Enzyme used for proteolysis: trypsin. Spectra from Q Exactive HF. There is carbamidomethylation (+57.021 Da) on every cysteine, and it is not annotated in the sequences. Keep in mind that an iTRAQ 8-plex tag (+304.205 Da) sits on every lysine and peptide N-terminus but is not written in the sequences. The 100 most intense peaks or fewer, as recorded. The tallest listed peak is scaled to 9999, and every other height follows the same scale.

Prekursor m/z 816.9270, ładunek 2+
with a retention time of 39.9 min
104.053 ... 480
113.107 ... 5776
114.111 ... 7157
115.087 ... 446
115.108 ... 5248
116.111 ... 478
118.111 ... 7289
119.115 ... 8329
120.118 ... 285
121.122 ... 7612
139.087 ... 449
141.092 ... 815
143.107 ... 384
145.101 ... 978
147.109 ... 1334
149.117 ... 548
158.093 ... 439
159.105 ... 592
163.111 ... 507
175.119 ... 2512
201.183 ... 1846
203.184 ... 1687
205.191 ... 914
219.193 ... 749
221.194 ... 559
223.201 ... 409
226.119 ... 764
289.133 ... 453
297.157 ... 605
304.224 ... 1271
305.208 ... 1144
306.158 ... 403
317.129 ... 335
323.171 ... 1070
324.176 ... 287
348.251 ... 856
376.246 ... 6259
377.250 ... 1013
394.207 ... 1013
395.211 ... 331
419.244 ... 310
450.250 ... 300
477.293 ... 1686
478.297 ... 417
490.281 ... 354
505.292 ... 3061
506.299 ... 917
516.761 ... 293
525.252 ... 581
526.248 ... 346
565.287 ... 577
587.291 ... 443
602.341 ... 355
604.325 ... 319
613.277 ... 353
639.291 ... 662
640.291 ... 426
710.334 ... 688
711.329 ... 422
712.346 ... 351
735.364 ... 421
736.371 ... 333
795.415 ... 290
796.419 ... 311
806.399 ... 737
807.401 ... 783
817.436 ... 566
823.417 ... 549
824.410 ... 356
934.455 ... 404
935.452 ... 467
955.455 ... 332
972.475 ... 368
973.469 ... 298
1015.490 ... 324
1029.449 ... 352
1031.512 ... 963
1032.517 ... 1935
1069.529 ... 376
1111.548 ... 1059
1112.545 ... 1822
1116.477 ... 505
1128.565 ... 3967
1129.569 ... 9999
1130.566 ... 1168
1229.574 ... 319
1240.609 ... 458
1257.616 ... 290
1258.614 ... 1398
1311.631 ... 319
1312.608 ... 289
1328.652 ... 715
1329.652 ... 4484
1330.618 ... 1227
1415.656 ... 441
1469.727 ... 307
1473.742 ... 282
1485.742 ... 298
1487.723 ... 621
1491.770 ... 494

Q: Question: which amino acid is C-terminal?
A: The residue is arginine (R).

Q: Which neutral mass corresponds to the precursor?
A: It is 1631.839 Da, since (m/z − 1.00728) × 2 gives that value.

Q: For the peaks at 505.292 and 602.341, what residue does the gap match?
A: The two peaks differ by 97.049; this matches proline (P), residue mass 97.053.

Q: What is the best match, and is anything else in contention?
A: {"AEPPQAMNALMR": 0.99}

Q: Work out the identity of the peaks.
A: 104.053 imm(M), 113.107 reporter, 114.111 reporter, 115.108 reporter, 116.111 reporter, 118.111 reporter, 119.115 reporter, 120.118 reporter, 121.122 reporter, 158.093 y1-NH3, 175.119 y1, 289.133 y2-NH3, 297.157 int(PQA), 306.158 y2, 317.129 int(AMN), 323.171 int(PPQ), 324.176 int(PPQ) iso1, 348.251 a1, 376.246 b1, 377.250 b1 iso1, 394.207 int(PPQA), 395.211 int(PPQA) iso1, 419.244 y3, 477.293 a2, 478.297 a2 iso1, 490.281 y4, 505.292 b2, 506.299 b2 iso1, 525.252 int(PPQAM), 587.291 y5-NH3, 602.341 b3, 604.325 y5, 613.277 int(PQAMNA), 639.291 int(PPQAMN), 640.291 int(PPQAMN) iso1, 735.364 y6, 736.371 y6 iso1, 806.399 y7, 934.455 y8, 935.452 y8 iso1, 1031.512 y9, 1111.548 y10-NH3, 1128.565 y10, 1257.616 y11

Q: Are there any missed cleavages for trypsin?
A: Missed cleavages: none.

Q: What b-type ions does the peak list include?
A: b1, b2 and b3.

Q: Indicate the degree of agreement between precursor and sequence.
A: m/z calculated: 816.9288. Resulting error: -2.2 ppm.